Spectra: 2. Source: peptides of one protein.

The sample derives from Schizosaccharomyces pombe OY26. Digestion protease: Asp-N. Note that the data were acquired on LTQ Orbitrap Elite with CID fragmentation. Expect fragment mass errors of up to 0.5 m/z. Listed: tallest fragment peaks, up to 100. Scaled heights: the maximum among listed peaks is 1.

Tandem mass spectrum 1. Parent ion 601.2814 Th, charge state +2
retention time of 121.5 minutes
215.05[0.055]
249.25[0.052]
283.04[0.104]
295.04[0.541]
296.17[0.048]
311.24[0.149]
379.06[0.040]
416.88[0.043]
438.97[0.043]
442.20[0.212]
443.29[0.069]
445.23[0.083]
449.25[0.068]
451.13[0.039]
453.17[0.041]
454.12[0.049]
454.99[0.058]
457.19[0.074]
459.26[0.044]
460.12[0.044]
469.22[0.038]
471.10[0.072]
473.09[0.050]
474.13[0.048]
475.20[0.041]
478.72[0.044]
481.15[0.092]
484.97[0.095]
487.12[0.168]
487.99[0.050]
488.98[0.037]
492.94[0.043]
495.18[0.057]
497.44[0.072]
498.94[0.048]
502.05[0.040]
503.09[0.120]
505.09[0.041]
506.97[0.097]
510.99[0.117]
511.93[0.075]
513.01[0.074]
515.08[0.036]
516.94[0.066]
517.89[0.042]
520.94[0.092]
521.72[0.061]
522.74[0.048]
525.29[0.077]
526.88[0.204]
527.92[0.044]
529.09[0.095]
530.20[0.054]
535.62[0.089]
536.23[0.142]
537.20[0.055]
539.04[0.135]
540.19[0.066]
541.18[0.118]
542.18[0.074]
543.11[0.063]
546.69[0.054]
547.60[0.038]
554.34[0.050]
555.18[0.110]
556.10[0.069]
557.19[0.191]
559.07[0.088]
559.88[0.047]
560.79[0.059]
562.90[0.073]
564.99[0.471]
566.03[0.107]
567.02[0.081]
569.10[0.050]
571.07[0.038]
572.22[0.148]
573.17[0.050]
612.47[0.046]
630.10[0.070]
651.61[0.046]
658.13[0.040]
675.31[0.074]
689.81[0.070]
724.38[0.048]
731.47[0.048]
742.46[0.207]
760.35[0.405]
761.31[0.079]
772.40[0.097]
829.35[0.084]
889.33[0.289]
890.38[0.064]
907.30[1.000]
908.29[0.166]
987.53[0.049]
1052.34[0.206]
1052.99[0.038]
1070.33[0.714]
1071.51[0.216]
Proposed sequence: DVGTGC(+57.02)GLFYI (firm)
Fragment assignments: 215.05: b2; 295.04: y2; 442.20: y3; 443.29: y3 M+1; 555.18: y4; 572.22: b6-H2O; 573.17: b6-H2O M+1; 760.35: b8; 761.31: b8 M+1; 772.40: y6; 829.35: y7; 889.33: b9-H2O; 890.38: b9-H2O M+1; 907.30: b9; 908.29: b9 M+1; 1052.34: b10-H2O; 1070.33: b10; 1071.51: b10 M+1

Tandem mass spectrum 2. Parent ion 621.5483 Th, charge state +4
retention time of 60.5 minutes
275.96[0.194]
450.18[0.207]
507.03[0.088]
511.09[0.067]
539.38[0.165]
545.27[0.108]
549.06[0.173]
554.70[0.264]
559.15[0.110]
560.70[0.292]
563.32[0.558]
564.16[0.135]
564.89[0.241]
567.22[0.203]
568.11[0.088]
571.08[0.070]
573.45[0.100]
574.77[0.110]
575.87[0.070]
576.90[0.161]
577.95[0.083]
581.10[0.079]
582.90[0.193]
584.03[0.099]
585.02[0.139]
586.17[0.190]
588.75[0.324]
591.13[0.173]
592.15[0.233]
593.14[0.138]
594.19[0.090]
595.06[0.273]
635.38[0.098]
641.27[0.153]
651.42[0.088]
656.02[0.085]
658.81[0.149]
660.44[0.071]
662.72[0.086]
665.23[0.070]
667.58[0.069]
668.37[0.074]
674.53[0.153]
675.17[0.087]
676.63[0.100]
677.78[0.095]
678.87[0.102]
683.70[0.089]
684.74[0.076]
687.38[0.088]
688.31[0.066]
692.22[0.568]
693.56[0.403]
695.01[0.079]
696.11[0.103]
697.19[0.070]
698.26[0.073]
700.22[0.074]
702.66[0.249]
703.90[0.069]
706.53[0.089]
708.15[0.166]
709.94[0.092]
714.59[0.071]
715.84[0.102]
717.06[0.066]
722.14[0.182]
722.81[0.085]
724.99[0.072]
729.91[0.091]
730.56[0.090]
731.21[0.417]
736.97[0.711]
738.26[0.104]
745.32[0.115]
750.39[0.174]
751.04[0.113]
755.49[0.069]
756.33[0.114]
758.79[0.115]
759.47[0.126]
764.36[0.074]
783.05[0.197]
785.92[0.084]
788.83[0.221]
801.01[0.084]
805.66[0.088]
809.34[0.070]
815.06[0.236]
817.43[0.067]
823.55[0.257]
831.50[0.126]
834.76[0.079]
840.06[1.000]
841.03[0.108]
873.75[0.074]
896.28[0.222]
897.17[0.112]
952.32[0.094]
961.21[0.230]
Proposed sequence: DC(+57.02)PLEYRKGESQTNIEISKDT (firm)
Fragment assignments: 275.96: b2; 450.18: y4; 563.32: y5; 564.16: y5 M+1; 574.77: y10++; 668.37: b11++; 692.22: y6; 736.97: y19+++; 783.05: b13++; 840.06: b14++

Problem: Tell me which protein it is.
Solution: T-complex protein 1 subunit gamma (cct3, O74341).

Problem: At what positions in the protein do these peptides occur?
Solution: DCPLEYRKGESQTNIEISKDT (240-260), DVGTGCGLFYI (340-350).

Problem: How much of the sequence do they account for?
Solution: Covered: 32 of 528 residues = 6%.